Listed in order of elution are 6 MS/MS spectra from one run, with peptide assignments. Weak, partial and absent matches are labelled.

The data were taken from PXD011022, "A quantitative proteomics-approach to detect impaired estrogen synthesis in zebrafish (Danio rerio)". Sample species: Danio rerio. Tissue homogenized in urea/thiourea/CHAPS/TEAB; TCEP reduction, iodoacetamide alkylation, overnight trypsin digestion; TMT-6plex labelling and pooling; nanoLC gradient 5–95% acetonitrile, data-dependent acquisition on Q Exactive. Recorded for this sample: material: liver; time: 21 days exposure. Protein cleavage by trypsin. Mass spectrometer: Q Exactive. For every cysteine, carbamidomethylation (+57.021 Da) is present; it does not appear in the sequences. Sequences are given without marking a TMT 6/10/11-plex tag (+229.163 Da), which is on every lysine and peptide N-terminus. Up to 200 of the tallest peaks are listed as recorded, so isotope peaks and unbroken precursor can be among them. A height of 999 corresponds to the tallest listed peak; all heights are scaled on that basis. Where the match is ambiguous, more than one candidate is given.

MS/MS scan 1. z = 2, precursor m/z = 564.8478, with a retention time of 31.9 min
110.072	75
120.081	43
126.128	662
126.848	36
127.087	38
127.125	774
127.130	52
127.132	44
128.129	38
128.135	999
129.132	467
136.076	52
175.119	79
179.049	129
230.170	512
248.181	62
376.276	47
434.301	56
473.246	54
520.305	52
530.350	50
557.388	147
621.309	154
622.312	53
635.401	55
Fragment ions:
- 175.119: y1
- 473.246: y5
- 557.388: b3
- 230.170: whole tag
- 126.128: reporter ion
- 127.125: reporter ion
- 127.130: reporter ion
- 127.132: reporter ion
- 128.129: reporter ion
- 128.135: reporter ion
- 129.132: reporter ion
Assignment: LTLVPGSGR
Match probability: 0.75

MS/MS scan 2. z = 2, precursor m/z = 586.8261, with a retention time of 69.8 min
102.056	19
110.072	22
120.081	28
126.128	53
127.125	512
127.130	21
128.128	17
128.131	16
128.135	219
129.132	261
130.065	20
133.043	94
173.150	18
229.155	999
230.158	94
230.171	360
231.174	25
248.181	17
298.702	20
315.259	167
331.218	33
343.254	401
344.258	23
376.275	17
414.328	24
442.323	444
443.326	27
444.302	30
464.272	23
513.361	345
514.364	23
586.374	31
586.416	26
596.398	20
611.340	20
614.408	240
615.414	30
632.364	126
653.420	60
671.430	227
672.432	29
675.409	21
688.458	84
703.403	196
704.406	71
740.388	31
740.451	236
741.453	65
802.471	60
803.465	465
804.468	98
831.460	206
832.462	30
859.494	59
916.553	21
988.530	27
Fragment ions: -
Assignment: unassigned

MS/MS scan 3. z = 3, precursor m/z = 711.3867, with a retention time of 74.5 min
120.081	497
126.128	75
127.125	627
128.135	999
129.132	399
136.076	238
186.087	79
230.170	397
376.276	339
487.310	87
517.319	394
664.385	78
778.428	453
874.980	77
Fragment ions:
- 376.276: y1
- 517.319: b3
- 664.385: b4
- 778.428: b5
- 487.310: y2-NH3
- 186.087: NA internal
- 120.081: F immonium
- 136.076: Y immonium
- 230.170: whole tag
- 126.128: reporter ion
- 127.125: reporter ion
- 128.135: reporter ion
- 129.132: reporter ion
Assignment: SSIFNLNANAGFYQK
Match probability: 0.90
Calculated monoisotopic mass: 2131.1468 Da

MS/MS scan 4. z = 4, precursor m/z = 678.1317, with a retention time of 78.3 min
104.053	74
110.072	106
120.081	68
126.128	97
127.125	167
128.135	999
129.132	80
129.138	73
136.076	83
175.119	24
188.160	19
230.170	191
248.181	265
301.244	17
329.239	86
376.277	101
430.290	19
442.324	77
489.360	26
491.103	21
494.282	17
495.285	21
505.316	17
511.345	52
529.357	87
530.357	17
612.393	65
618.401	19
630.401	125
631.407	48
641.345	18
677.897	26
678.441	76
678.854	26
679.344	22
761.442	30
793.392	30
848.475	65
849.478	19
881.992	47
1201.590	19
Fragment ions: -
Assignment: unknown

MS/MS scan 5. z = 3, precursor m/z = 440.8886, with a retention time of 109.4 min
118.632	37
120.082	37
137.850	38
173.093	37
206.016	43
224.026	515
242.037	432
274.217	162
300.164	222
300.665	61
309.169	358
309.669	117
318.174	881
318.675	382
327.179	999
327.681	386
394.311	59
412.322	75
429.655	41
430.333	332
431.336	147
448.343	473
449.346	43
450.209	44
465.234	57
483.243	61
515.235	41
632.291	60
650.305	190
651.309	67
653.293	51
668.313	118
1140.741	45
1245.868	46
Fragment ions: -
Assignment: none found

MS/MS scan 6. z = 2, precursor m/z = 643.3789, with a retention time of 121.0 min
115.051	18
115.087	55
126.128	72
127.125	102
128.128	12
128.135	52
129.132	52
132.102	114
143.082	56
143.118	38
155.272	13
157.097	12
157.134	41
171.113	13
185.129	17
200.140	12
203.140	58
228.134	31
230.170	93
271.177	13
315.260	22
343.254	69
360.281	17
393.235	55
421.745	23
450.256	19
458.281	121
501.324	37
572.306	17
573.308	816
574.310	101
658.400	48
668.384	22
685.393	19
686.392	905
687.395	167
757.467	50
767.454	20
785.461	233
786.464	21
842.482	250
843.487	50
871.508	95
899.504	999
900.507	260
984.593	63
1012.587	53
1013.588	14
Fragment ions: -
Assignment: unknown